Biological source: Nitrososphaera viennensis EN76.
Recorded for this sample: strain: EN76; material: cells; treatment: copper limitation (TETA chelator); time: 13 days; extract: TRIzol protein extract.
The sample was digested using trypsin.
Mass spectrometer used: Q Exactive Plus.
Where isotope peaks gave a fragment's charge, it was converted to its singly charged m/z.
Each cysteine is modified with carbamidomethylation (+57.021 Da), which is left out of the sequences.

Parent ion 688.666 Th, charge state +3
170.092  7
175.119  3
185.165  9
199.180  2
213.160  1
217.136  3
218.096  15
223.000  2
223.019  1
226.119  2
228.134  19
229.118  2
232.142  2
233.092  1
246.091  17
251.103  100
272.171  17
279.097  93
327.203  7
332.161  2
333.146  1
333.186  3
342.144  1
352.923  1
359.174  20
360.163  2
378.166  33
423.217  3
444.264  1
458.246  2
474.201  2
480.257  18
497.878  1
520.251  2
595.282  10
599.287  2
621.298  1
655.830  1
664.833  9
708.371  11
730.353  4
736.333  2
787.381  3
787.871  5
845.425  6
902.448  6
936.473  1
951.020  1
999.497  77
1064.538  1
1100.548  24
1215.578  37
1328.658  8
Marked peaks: 175.119 [y1] | 232.142 [y2] | 333.186 [y3] | 480.257 [y4] | 595.282 [y5] | 708.371 [y6] | 845.425 [y7] | 423.217 [y7 2+] | 902.448 [y8] | 999.497 [y9] | 1100.548 [y10] | 1215.578 [y11] | 1328.658 [y12] | 664.833 [y12 2+] | 730.353 [y13 2+] | 787.381 [y14 2+] | 279.097 [b2] | 378.166 [b3] | 736.333 [b6] | 599.287 [y11-H2O 2+] | 655.830 [y12-H2O 2+] | 251.103 [a2] | 185.165 [internal-VI-CO] | 213.160 [internal-VI] | 218.096 [internal-NM-CO] | 228.134 [internal-IN] | 229.118 [internal-ID] | 246.091 [internal-NM] | 327.203 [internal-VIN] | 359.174 [internal-INM] | 458.246 [internal-VINM] | 474.201 [internal-NMID] | 520.251 [internal-PGHID]
Suggested sequence: DYVINMIDTPGHIDFTGR, probability 99%
Molecular formula: C91H138N24O29S
Backbone bonds with an ion: 16 of 17
Order not shown by the fragments: D1-Y2